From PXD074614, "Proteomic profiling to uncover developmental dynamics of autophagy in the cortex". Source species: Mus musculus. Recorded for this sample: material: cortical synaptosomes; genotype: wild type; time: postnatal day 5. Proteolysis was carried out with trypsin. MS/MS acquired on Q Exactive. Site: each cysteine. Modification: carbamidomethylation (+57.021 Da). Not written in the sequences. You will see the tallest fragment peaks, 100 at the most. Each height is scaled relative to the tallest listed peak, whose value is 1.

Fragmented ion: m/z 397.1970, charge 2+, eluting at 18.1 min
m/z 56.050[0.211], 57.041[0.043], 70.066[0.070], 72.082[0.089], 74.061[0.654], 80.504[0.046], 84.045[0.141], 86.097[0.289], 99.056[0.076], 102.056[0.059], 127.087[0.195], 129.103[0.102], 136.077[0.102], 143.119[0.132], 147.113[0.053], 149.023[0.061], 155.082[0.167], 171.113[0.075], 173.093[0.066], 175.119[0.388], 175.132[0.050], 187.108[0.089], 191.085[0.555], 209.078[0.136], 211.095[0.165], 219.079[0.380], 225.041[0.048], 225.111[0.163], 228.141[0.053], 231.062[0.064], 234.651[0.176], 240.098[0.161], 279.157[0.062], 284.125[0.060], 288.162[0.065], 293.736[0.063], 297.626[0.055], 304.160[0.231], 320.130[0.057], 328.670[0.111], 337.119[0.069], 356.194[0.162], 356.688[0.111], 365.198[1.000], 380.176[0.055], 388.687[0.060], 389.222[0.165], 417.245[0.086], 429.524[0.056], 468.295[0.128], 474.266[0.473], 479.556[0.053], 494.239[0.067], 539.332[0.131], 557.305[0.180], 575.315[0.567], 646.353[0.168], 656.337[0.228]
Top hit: M[Oxidation]ATGLER
How sure: 0.99
Competing matches: none
Elemental formula: C31H56N10O12S
Monoisotopic mass: 792.3800 Da
Share of listed intensity explained: 59%
Backbone bonds with an ion: 6 of 6
From protein: Heterogeneous nuclear ribonucleoprotein M (Hnrnpm, Q9D0E1)
Organism: Mus musculus
Residues the ladder does not order: none
Peak labels: 74.061 T immonium; 84.045 E-H2O immonium; 86.097 L/I immonium; 102.056 E immonium; 155.082 b2-CH4SO+; 175.119 y1+; 191.085 a2+; 219.079 b2+; 279.157 y5-H2O++; 288.162 y5++; 304.160 y2+; 320.130 b3+; 365.198 precursor-CH4SO++; 388.687 precursor-NH3++; 417.245 y3+; 474.266 y4+; 557.305 y5-H2O+; 575.315 y5+; 646.353 y6+